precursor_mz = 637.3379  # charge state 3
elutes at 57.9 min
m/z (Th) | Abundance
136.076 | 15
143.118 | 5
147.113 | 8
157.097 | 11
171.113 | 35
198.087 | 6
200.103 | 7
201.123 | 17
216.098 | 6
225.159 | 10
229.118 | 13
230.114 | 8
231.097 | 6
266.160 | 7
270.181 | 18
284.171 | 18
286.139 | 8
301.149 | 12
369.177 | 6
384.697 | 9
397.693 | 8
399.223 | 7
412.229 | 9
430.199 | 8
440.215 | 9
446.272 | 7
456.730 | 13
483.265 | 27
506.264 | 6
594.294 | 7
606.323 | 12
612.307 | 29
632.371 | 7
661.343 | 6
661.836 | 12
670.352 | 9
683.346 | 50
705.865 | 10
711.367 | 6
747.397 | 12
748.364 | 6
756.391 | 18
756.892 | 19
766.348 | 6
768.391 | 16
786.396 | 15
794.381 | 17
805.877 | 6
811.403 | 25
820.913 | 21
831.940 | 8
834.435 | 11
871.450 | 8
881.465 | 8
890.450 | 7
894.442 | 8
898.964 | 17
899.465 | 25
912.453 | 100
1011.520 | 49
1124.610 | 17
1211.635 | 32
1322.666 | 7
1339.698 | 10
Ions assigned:
mz,ion
147.113,y(1) +K
284.171,y(2) +H
412.229,y(3) +Q
483.265,y(4) +A
612.307,y(5) +E
683.346,y(6) +A
811.403,y(7) +Q
912.453,y(8) +T
456.730,y(8)^2
1011.520,y(9) +V
506.264,y(9)^2
1124.610,y(10) +L
1211.635,y(11) +S
606.323,y(11)^2
1339.698,y(12) +Q
670.352,y(12)^2
705.865,y(13)^2 +A
756.391,y(14)^2 +T
820.913,y(15)^2 +E
898.964,y(17)^2 +GV
171.113,b(2) +IG
270.181,b(3) +V
399.223,b(4) +E
786.396,b(8)
266.160,y(2)-18
594.294,y(5)-18
794.381,y(7)-17
397.693,y(7)-17^2
894.442,y(8)-18
1322.666,y(12)-17
661.343,y(12)-18^2
661.836,y(12)-17^2
890.450,y(17)-17^2
768.391,b(8)-18
881.465,b(9)-18
143.118,a(2)
157.097,internal GV
198.087,internal QS-18
200.103,internal AQ
201.123,internal SL
216.098,internal QS
229.118,internal VE
230.114,internal TQ
231.097,internal ET
286.139,internal GVE
301.149,internal TAQ
756.892,y(14)^2+i
899.465,y(17)^2+i
Proposed peptide: IGVETAQSLVTQAEAQHK
Probability: 0.99
PTMs: none
Elemental formula: C81H136N24O29
Theoretical neutral mass: 1908.9905 Da
Mass error: +0.7 ppm
Intensity explained: 86%
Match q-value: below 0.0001
Protein: Secretion protein HlyD family protein (Pden_4685, A1BB52)
Position in protein: 174-191
Organism: Paracoccus denitrificans

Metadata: Sampled organism(s): Paracoccus denitrificans SD1. Recorded for this sample: material: cells. The sample was digested using trypsin. Instrument = Orbitrap Exploris 480; fragmentation = HCD.